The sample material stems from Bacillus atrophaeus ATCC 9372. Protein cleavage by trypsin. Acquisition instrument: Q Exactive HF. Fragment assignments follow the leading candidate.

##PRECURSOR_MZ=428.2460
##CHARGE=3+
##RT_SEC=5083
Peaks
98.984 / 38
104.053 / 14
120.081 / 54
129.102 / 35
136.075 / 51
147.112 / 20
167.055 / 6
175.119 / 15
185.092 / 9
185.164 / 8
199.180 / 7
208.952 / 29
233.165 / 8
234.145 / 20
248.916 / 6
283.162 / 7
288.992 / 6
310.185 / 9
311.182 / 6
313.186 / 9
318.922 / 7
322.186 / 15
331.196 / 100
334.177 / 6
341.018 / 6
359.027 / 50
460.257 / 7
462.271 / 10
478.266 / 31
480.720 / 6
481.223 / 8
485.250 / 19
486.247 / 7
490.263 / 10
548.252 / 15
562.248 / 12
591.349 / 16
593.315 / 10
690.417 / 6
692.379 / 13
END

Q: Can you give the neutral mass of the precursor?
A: Neutral mass = 3 × (m/z − 1.00728) = 1281.716 Da.

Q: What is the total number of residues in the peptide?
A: It has 11 residues.

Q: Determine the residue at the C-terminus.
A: Lysine (K).

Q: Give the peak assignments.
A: y1 = 147.112, y2 = 234.145, y3 = 331.196, y4 = 478.266, y5 = 591.349, y6 = 690.417, b5 = 593.315, b6 = 692.379, y1-18 = 129.102, y3-18 = 313.186, y4-18 = 460.257, int. PS = 185.092, int. YGI = 334.177, int. KYGI = 462.271, imm M = 104.053, imm F = 120.081, imm Y = 136.075

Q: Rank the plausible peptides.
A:
  MKYGIVLFPSK - 99%

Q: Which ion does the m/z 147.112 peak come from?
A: The annotation at m/z 147.112 is y1, which stands for the last residue (K), charge 1+.

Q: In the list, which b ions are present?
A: b5 and b6.